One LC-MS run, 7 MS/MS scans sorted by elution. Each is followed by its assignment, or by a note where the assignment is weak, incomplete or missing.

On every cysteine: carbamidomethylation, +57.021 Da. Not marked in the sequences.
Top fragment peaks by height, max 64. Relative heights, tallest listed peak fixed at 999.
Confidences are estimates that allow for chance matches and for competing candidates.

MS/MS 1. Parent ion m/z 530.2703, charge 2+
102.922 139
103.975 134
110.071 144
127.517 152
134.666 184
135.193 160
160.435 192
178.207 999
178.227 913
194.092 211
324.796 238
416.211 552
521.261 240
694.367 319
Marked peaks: 416.211 [b4]; 521.261 [parent-18^2]
Suggested sequence: ETGKLDGPDK [45%] or anything else [55%]

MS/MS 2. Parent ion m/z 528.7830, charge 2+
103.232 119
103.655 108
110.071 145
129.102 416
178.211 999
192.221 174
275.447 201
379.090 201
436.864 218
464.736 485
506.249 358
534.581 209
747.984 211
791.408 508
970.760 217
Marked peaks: 791.408 [y7]; 464.736 [y8^2 +H]; 129.102 [y1-18]; 110.071 [imm. H]
Suggested sequence: KHGVYNPNK [90%]
Monoisotopic mass: 1055.5512 Da
Mass error: +0.2 ppm
Bonds covered: 2 of 8
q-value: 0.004
Species: Homo sapiens

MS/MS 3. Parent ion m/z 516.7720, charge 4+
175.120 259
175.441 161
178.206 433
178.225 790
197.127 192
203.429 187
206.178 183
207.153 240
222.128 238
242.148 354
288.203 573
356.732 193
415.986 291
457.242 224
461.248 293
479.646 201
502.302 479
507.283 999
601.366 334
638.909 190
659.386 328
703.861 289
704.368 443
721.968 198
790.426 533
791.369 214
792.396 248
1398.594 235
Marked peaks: nothing assigned
Suggested sequence: not identified

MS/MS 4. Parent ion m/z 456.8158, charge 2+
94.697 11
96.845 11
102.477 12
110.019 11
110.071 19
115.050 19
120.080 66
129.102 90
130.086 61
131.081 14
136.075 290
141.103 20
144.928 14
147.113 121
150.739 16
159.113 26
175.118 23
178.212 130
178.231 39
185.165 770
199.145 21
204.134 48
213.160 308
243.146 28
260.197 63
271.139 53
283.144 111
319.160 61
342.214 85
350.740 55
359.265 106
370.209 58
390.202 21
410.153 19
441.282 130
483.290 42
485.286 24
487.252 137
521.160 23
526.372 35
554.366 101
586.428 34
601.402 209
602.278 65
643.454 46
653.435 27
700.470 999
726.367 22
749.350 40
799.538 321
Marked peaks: 147.113 [y1 +K]; 260.197 [y2 +L]; 359.265 [y3 +V]; 601.402 [y4 +K[+114.0429]]; 700.470 [y5 +V]; 350.740 [y5^2]; 799.538 [y6 +V]; 213.160 [b2 +IV]; 554.366 [b4 +VK[+114.0429]]; 653.435 [b5 +V]; 129.102 [y1-18]; 130.086 [y1-17]; 185.165 [a2]; 526.372 [a4]; 199.145 [int(VV)]; 342.214 [int(VK[+114.0429])]; 441.282 [int(VVK[+114.0429])]
Suggested sequence: IVVK[+114.0429]VLK [95%]
Monoisotopic mass: 911.6168 Da
Mass error: +0.3 ppm
Bonds covered: 6 of 6
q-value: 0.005

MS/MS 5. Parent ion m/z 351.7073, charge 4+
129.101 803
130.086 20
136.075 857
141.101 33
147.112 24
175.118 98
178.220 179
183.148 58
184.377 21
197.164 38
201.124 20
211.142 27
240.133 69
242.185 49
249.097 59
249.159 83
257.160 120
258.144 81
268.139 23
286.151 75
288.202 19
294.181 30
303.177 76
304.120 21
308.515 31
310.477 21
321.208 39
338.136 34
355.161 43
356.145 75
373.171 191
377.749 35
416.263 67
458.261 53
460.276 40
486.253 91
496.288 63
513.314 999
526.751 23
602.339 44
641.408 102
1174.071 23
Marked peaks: nothing assigned
Suggested sequence: no peptide assigned

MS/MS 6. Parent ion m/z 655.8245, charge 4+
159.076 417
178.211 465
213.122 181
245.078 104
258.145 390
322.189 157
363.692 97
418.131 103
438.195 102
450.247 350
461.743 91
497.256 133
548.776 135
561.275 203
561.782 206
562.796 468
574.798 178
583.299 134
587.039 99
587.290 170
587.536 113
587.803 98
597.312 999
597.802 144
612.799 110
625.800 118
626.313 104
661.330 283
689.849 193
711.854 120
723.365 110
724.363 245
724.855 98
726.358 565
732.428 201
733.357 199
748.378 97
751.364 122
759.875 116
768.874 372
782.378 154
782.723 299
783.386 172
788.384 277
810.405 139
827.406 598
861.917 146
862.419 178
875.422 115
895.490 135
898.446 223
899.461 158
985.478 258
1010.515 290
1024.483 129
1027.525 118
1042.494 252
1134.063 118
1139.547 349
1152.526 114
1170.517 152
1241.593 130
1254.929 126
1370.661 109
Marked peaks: nothing assigned
Suggested sequence: no peptide assigned

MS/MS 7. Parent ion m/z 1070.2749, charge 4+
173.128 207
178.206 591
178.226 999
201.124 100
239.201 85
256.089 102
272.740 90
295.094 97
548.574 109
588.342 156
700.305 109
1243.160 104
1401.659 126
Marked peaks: 588.342 [y6]; 1401.659 [y25^2]; 201.124 [b2 +TV]; 173.128 [a2]
Suggested sequence: TVSLCDITITQMLEEDSNQGHLIGDFSK[+114.0429]VCALPTVSGK [60%] or anything else [40%]

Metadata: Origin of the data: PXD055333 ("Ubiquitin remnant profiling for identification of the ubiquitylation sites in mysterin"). organism=Homo sapiens. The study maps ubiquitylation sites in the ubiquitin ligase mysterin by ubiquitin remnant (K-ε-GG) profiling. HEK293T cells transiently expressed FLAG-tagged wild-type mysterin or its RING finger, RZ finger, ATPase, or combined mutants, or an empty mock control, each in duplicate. Conditions of this sample: strain: HEK293T; material: cells; genotype: mysterin wild type overexpression; extract: K-ε-GG ubiquitin remnant peptide enrichment. Enzyme used for proteolysis: trypsin. Instrument: Orbitrap Fusion Lumos; fragmentation: HCD.